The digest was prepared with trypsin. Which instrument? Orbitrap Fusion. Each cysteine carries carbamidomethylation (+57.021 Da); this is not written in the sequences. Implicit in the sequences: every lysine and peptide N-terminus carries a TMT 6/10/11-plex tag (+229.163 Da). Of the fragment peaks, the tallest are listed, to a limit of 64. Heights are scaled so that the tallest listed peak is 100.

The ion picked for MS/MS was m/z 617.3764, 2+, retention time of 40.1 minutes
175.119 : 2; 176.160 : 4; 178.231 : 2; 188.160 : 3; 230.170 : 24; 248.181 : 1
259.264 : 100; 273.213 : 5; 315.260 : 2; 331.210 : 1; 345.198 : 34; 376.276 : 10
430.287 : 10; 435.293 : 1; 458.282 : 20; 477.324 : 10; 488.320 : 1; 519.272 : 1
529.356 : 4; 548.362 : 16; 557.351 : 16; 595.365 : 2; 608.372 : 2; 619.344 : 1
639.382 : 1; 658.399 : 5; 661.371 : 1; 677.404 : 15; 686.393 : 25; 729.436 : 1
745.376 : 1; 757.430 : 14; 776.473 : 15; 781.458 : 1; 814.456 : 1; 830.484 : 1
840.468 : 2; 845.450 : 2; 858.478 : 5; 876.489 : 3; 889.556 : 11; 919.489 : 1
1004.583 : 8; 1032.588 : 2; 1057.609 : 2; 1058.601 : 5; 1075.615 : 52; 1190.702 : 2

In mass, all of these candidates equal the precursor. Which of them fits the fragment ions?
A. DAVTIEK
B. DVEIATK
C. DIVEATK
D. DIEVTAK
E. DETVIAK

Result: C, DIVEATK.

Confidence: high, 99%
Ions assigned:
m/z 230.170: intact tag
m/z 345.198: b1+
m/z 376.276: y1+
m/z 430.287: a2+
m/z 458.282: b2+
m/z 477.324: y2+
m/z 529.356: a3+
m/z 548.362: y3+
m/z 557.351: b3+
m/z 608.372: precursor-H2O++
m/z 658.399: a4+
m/z 677.404: y4+
m/z 686.393: b4+
m/z 729.436: a5+
m/z 757.430: b5+
m/z 776.473: y5+
m/z 830.484: a6+
m/z 840.468: b6-H2O+
m/z 858.478: b6+
m/z 889.556: y6+